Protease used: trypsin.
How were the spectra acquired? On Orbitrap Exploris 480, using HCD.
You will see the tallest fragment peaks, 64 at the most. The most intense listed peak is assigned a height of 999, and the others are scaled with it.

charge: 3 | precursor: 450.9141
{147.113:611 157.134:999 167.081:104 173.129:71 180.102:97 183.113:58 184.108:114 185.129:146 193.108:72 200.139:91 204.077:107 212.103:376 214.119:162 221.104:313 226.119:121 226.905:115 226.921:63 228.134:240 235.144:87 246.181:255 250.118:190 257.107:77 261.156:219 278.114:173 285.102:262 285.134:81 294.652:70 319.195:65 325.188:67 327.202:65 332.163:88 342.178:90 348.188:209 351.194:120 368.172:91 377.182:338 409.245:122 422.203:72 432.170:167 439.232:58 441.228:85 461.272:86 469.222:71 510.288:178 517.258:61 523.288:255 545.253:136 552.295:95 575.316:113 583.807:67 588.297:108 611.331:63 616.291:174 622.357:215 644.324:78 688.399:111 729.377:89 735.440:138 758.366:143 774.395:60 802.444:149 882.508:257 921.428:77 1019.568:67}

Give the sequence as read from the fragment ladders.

Precursor m/z = 450.9141, charge = 3+, neutral mass = 1349.720 Da.

y ions, from the C-terminus, starting at water plus a proton (19.018):
y1 147.113: +128.095 = K
y2 246.181: +99.068 = V
y3 409.245: +163.064 = Y
y4 523.288: +114.043 = N
y5 622.357: +99.069 = V
y6 735.440: +113.083 = L/I
y7 882.508: +147.068 = F
y8 1019.568: +137.060 = H
Beyond the last y ion, up to the whole peptide (MH+): 331.16 = a gap that this step does not resolve

b ions in order from the N-terminus, measured from a proton (1.007):
b ion 332.163: +331.156 = a gap that this step does not resolve
b ion 469.222: +137.059 = H
b ion 616.291: +147.069 = F
b ion 729.377: +113.086 = L/I

Putting the steps together: [331.156 Da]HFLVNYVK. This is not a full sequence. Each L may be isoleucine.

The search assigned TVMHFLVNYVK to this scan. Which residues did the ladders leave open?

331.156 Da is TVM, whose residues add up to 331.157.
The peptide's calculated mass is 1349.717 Da.

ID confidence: high, 99%
Assignments: y1 = 147.113 | a2 = 173.129 | b2-H2O = 183.113 | y2 = 246.181 | internal LVN = 327.202 | b3 = 332.163 | internal VMH = 368.172 | internal VNY = 377.182 | y3 = 409.245 | a4 = 441.228 | b4 = 469.222 | y8(2+) = 510.288 | y4 = 523.288 | a5 = 588.297 | b5 = 616.291 | y5 = 622.357 | b6 = 729.377 | y6 = 735.440 | y7 = 882.508 | y8 = 1019.568